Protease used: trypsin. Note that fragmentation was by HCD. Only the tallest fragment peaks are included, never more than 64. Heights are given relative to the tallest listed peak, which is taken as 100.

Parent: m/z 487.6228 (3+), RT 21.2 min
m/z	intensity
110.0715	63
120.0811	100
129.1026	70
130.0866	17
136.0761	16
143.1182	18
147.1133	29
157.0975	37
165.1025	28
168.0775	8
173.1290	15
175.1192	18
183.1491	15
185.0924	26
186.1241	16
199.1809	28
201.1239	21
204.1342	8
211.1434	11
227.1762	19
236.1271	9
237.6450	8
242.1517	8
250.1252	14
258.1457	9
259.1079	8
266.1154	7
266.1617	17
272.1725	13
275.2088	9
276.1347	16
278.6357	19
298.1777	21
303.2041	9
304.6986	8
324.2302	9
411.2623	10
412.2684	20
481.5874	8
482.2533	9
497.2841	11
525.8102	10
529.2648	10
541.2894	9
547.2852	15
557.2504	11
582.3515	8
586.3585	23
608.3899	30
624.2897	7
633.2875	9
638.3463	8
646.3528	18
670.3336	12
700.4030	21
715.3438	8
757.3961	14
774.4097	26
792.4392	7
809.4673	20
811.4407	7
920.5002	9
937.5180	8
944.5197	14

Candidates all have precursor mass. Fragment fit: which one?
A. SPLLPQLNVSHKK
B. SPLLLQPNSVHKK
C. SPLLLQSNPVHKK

C; SPLLLQSNPVHKK.

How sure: 99%
What each peak is:
- Imm-H, 110.0715
- y1-H2O+, 129.1026
- y1-NH3+, 130.0866
- y1+, 147.1133
- a2+, 157.0975
- b2+, 185.0924
- y2+, 275.2088
- b3+, 298.1777
- y5++, 304.6986
- int(PLL), 324.2302
- b4+, 411.2623
- y3+, 412.2684
- y9++, 525.8102
- y10++, 582.3515
- y5+, 608.3899
- y7-NH3+, 792.4392
- y7+, 809.4673
- y8-NH3+, 920.5002
- y8+, 937.5180